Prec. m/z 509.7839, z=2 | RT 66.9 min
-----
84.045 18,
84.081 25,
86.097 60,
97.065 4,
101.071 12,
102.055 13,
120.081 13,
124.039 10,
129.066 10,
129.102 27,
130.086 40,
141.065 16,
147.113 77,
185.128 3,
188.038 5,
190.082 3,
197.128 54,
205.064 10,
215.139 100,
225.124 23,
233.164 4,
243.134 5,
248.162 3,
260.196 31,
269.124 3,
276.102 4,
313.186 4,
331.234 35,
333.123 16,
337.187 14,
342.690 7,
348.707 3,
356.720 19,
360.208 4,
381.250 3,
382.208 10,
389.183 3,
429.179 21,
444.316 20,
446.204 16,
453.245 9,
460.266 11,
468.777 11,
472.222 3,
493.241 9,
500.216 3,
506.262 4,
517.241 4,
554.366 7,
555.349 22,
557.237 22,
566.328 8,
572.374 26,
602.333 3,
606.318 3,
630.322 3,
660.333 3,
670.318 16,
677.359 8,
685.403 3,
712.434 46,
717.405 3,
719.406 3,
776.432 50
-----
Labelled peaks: 147.113: y1 +K, 260.196: y2 +I, 331.234: y3 +A, 444.316: y4 +L, 572.374: y5 +Q, 719.406: y6 +M[+15.9949], 360.208: y6²⁺, 776.432: y7 +G, 243.134: b2 +EL, 129.102: y1-H2O, 130.086: y1-NH3, 555.349: y5-NH3, 712.434: y7-CH4SO, 225.124: b2-H2O, 429.179: b4-H2O, 557.237: b5-H2O, 670.318: b6-H2O, 102.055: a1, 215.139: a2, 185.128: int. LA, 205.064: int. GM[+15.9949], 276.102: int. M[+15.9949]Q, 313.186: int. QLA, 333.123: int. GM[+15.9949]Q, 389.183: int. M[+15.9949]QL, 446.204: int. LGM[+15.9949]Q, 84.045: immonium E-H2O, 84.081: immonium K-NH3, 86.097: immonium L/I, 101.071: immonium Q
Top candidate: ELGM[+15.9949]QLAIK
Confidence: 0.99
Lower-ranked matches: none found
Mods: oxidation on M4 | Formula: C44H79N11O14S | Calculated monoisotopic mass: 1017.5529 Da | Mass error: +0.4 ppm | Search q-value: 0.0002 | From protein: Thioredoxin domain-containing protein (CHLRE_05g243050v5, A0A2K3DSC9) | Position in protein: 135-143 | Measured neutral mass: 1017.553 Da | Order taken from the database: E1-L2

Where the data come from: Sample organism: Chlamydomonas reinhardtii. Experimental condition: material: soluble secretome of mating gametes; extract: SDS-PAGE gel slice, tryptic digest. Enzyme used for proteolysis: trypsin. Run on Orbitrap Fusion.